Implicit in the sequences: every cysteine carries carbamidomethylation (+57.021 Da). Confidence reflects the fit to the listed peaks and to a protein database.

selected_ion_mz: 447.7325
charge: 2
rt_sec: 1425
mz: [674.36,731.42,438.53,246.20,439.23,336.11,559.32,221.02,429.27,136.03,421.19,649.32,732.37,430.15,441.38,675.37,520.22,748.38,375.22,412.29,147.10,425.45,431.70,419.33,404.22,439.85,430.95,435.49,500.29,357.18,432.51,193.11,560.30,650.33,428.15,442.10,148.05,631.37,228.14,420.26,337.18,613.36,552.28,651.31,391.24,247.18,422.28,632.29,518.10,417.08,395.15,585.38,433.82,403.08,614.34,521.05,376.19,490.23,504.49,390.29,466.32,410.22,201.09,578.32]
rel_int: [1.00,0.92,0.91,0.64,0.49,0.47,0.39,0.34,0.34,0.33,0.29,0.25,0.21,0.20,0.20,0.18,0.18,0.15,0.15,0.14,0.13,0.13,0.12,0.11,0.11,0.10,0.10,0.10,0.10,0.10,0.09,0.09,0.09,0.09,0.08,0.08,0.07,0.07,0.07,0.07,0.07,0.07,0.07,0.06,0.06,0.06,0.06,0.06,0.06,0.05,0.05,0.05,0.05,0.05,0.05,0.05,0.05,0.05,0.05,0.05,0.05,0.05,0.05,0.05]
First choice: YGDLAEVK, 0.99
Modifications: none
Precursor error: +1.1 ppm
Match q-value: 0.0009
Peptide ends: one end was not made by the enzyme
Order taken from the database: L4-A5
Peak identities: y1 147.10 | a2 193.11 | b2 221.02 | y2-H2O 228.14 | y2 246.20 | b3 336.11 | y3-H2O or y7-H2O 2+ 357.18 | y3 375.22 | y3 isotope 376.19 | a4 421.19 | y4-NH3 429.27 | prec-H2O 2+ 438.53 | b5 520.22 | b5 isotope 521.05 | y5 559.32 | y5 isotope 560.30 | b6-H2O 631.37 | b6 649.32 | b6 isotope 650.33 | y6 674.36 | y6 isotope 675.37 | y7 731.42 | y7 isotope 732.37 | b7 748.38

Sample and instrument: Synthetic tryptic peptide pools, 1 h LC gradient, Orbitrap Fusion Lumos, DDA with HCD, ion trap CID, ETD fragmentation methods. Method used for fragmentation: CID. Fragment masses are of low resolution, good to about 0.5 m/z. The peptides are synthetic standards.